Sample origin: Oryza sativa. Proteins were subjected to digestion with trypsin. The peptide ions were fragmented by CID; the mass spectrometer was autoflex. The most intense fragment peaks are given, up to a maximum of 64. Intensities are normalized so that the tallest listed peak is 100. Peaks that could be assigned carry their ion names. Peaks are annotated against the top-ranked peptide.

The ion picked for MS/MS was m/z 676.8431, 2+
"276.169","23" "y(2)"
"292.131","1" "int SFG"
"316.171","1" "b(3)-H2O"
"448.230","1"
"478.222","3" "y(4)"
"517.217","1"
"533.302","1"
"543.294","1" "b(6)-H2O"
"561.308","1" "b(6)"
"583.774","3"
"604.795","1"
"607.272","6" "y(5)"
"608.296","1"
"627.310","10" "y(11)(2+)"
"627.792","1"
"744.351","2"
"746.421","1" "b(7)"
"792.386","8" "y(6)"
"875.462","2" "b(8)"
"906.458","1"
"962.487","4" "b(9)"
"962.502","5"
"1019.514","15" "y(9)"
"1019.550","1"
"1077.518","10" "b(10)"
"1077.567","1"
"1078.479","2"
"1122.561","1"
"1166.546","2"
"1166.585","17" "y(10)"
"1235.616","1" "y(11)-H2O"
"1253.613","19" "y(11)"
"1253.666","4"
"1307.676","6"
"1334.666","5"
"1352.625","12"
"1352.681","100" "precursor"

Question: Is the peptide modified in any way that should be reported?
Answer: Yes, the peptide is modified: carbamidomethylation on K7.

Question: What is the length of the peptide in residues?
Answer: Residue count: 12.

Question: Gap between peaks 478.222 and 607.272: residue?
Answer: The gap is 129.050, which matches glutamate (E), residue mass 129.043.

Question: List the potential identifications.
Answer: VSFGGLK(cam)ESDTR 90%

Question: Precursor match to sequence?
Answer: The expected m/z is 676.8439, making the error -1.1 ppm.

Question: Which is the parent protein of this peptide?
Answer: Os01g0178000 protein (P0509B06.2-1, A2ZPW5), residues 363 to 374; the same sequence is also encoded elsewhere (other genes: 1).